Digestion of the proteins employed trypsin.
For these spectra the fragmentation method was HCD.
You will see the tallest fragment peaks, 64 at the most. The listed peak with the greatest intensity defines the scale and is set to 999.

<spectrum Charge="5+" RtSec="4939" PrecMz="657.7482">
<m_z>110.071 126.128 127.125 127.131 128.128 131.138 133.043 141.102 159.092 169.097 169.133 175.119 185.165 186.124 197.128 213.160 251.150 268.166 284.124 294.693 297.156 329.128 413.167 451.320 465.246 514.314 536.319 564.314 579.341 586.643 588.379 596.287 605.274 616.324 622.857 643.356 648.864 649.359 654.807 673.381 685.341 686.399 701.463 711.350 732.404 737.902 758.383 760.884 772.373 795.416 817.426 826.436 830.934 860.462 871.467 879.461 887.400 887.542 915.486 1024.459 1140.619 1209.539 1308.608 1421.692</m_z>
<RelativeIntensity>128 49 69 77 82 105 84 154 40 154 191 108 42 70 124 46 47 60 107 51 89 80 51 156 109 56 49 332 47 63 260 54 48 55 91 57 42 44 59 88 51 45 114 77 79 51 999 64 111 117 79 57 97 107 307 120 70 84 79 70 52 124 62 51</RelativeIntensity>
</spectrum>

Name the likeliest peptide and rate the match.
HLDVVPAQPVAPAC(cam)PVLVLVGQHDSPEFHR
Chance of being right: 99%

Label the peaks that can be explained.
y1 +R at 175.119; y5 at 685.341; y6 +S at 772.373; y7 +D at 887.400; y8 +H at 1024.459; y10 +GQ at 1209.539; y10++ at 605.274; y11 +V at 1308.608; y11++ at 654.807; y12 +L at 1421.692; y12++ at 711.350; y13++ +V at 760.884; y14++ +L at 817.426; y16++ +PV at 915.486; b2 +HL at 251.150; b4 +DV at 465.246; b5 +V at 564.314; b7 +PA at 732.404; b8 +Q at 860.462; b16++ at 826.436; b6-H2O at 643.356; a5 at 536.319; internal VPA at 268.166; internal PAQ at 297.156; internal PAC(cam) at 329.128; internal PVAPAC(cam) at 596.287; immonium H at 110.071; immonium C(cam) at 133.043

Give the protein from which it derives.
Kynurenine formamidase (Afmid, Q8K4H1, Mus musculus), residues 224 to 253.

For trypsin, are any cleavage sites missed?
It has none.

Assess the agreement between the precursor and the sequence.
Computed m/z 657.7458, giving +3.7 ppm error.